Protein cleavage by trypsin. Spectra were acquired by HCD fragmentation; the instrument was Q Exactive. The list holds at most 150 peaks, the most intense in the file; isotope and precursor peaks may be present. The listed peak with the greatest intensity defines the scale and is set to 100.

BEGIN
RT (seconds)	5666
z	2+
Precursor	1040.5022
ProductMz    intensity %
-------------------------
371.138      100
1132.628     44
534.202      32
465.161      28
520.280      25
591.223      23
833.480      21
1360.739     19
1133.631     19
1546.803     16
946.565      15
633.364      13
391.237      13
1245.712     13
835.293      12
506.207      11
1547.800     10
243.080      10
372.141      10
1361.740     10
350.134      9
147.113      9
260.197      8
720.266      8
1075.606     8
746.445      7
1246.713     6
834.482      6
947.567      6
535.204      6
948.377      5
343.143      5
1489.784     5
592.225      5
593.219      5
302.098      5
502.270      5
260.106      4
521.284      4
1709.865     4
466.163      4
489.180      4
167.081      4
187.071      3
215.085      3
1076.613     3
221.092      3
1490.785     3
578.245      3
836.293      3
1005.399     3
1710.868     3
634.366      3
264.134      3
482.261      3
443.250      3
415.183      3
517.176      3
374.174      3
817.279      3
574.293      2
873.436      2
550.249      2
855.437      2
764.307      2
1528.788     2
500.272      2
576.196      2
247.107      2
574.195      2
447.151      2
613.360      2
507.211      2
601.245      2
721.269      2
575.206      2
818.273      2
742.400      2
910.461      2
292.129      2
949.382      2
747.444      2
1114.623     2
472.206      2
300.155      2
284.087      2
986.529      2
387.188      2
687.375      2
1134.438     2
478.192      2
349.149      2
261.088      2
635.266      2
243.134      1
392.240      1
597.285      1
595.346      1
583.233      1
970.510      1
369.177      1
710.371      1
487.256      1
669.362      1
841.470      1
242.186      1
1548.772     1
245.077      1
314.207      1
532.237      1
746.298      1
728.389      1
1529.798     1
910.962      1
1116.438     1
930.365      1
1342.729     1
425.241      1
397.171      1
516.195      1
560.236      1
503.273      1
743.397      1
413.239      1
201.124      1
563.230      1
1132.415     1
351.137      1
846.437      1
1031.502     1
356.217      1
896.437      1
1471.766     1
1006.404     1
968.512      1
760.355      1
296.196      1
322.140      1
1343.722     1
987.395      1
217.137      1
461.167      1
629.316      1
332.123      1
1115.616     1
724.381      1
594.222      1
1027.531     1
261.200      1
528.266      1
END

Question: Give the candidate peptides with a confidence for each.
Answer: [-17.0265]-QMQYGEDLGELSLIEMLK
Confidence: 99%

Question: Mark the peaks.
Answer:
* 147.113 = y(1)
* 260.197 = y(2)
* 391.237 = y(3)
* 520.280 = y(4)
* 633.364 = y(5)
* 746.445 = y(6)
* 833.480 = y(7)
* 946.565 = y(8)
* 1075.606 = y(9)
* 1132.628 = y(10)
* 1245.712 = y(11)
* 1360.739 = y(12)
* 1489.784 = y(13)
* 1546.803 = y(14)
* 1709.865 = y(15)
* 855.437 = y(15) 2+
* 243.080 = b(2)
* 371.138 = b(3)
* 534.202 = b(4)
* 591.223 = b(5)
* 720.266 = b(6)
* 835.293 = b(7)
* 948.377 = b(8)
* 1005.399 = b(9)
* 1134.438 = b(10)
* 242.186 = y(2)-H2O
* 502.270 = y(4)-H2O
* 1114.623 = y(10)-H2O
* 1342.729 = y(12)-H2O
* 1471.766 = y(13)-H2O
* 1528.788 = y(14)-H2O
* 846.437 = y(15)-H2O 2+
* 910.461 = y(16)-H2O 2+
* 516.195 = b(4)-H2O
* 517.176 = b(4)-NH3
* 574.195 = b(5)-NH3
* 817.279 = b(7)-H2O
* 930.365 = b(8)-H2O
* 987.395 = b(9)-H2O
* 1116.438 = b(10)-H2O
* 215.085 = a(2)
* 343.143 = a(3)
* 506.207 = a(4)
* 563.230 = a(5)
* 1031.502 = prec-H2O 2+
* 187.071 = int(GE)
* 201.124 = int(LS)
* 221.092 = int(YG)
* 243.134 = int(EL)
* 245.077 = int(ED)
* 260.106 = int(MQ)
* 261.088 = int(EM)
* 264.134 = int(QY-CO)
* 284.087 = int(GED-H2O)
* 292.129 = int(QY)
* 296.196 = int(LSL-H2O)
* 300.155 = int(LGE)
* 302.098 = int(GED)
* 314.207 = int(LSL)
* 332.123 = int(YGE-H2O)
* 349.149 = int(QYG)
* 350.134 = int(YGE)
* 356.217 = int(LIE)
* 374.174 = int(IEM)
* 387.188 = int(GELS)
* 413.239 = int(LGEL)
* 415.183 = int(GEDL)
* 443.250 = int(ELSL)
* 465.161 = int(YGED)
* 478.192 = int(QYGE)
* 487.256 = int(LIEM)
* 261.200 = y(2) isotope
* 351.137 = int(YGE) isotope
* 372.141 = b(3) isotope
* 392.240 = y(3) isotope
* 466.163 = int(YGED) isotope
* 503.273 = y(4)-H2O isotope
* 507.211 = a(4) isotope
* 521.284 = y(4) isotope
* 535.204 = b(4) isotope
* 592.225 = b(5) isotope
* 634.366 = y(5) isotope
* 721.269 = b(6) isotope
* 747.444 = y(6) isotope
* 834.482 = y(7) isotope
* 836.293 = b(7) isotope
* 910.962 = y(16)-H2O 2+ isotope
* 947.567 = y(8) isotope
* 949.382 = b(8) isotope
* 1006.404 = b(9) isotope
* 1076.613 = y(9) isotope
* 1133.631 = y(10) isotope
* 1246.713 = y(11) isotope
* 1343.722 = y(12)-H2O isotope
* 1361.740 = y(12) isotope
* 1490.785 = y(13) isotope
* 1529.798 = y(14)-H2O isotope
* 1547.800 = y(14) isotope
* 1710.868 = y(15) isotope

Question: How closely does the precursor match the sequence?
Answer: From the calculated m/z, 1040.5025, an error of -0.3 ppm follows.

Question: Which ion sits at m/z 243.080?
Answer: The peak at m/z 243.080 is b(2): the first 2 residues (QM), charge 1+.

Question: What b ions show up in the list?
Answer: b2, b3, b4, b5, b6, b7, b8, b9 and b10.